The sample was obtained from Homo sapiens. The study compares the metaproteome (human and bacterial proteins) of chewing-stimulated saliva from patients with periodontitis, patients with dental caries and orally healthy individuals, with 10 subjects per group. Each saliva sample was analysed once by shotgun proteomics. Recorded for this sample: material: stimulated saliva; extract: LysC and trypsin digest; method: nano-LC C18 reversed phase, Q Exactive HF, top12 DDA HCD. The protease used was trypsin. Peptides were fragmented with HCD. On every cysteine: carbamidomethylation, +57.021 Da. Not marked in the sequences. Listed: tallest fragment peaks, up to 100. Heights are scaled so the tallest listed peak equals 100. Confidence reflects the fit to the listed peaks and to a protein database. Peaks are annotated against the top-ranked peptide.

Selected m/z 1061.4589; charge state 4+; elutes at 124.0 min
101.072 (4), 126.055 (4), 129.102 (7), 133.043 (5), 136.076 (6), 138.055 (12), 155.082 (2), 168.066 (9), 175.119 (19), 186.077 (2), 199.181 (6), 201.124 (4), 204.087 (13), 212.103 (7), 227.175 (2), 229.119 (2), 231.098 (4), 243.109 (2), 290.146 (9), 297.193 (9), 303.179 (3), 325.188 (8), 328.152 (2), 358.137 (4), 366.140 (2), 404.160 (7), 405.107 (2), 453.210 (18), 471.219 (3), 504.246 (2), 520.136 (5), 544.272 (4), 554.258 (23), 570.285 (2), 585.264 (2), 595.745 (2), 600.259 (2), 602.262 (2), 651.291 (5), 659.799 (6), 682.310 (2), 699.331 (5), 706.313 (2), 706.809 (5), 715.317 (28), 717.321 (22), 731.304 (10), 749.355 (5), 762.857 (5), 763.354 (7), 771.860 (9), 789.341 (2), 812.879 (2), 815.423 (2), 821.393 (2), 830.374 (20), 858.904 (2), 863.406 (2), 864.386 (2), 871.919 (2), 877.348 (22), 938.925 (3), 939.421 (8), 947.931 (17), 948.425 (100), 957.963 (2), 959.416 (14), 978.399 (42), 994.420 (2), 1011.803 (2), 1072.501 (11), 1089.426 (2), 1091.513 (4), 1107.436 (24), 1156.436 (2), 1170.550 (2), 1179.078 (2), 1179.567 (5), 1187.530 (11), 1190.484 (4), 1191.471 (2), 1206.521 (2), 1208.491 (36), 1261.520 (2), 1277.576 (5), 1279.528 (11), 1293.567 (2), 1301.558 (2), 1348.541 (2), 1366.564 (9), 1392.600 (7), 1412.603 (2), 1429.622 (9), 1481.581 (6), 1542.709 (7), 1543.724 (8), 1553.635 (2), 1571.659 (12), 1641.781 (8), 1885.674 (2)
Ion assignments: [(978.399, "y7"), (1208.491, "y9"), (715.317, "b12++"), (1107.436, "y8"), (554.258, "y4"), (717.321, "y5"), (877.348, "y6"), (830.374, "b7"), (175.119, "y1"), (453.210, "y3"), (959.416, "b8"), (1072.501, "b9"), (1279.528, "y10"), (1187.530, "b10"), (731.304, "b6"), (771.860, "b13++"), (1366.564, "y11"), (290.146, "y2"), (1429.622, "b12"), (1641.781, "b14"), (1543.724, "b13 iso1"), (1542.709, "b13"), (763.354, "b13-NH3++"), (404.160, "b3"), (1481.581, "y12"), (136.076, "Y immonium"), (651.291, "b11++"), (706.809, "b12-NH3++"), (520.136, "internal CDED"), (133.043, "C(cam) immonium"), (762.857, "b13-H2O++"), (1190.484, "y9-H2O"), (101.072, "Q immonium"), (201.124, "internal VT"), (231.098, "internal TE"), (358.137, "internal DNQ"), (471.219, "internal LDNQ"), (1301.558, "b11"), (821.393, "b14++"), (602.262, "b5"), (1089.426, "y8-H2O"), (585.264, "b10-H2O++"), (243.109, "internal NQ"), (1348.541, "y11-H2O"), (229.119, "internal EV"), (1170.550, "b21-NH3++"), (1179.078, "b21++"), (863.406, "b15-NH3++"), (957.963, "b17++"), (595.745, "y9-H2O++"), (1412.603, "b12-NH3"), (1261.520, "y10-H2O"), (328.152, "internal PTE"), (1885.674, "y15"), (405.107, "internal CDE"), (812.879, "b14-NH3++"), (1191.471, "y9-NH3"), (706.313, "b12-H2O++"), (871.919, "b15++")]
Proposed peptide: KCDPTEVELDNQIVTATQSNICDEDSATETCYTYDR with an M+1 precursor (75%) or KCDPTEVELDNQIVTATQSN(deam)ICDEDSATETCYTYDR (5%) or KCDPTEVELDNQIVTATQ(deam)SNICDEDSATETCYTYDR (5%)
Protein match: Immunoglobulin J chain (JCHAIN, P01591) | Location: 93-128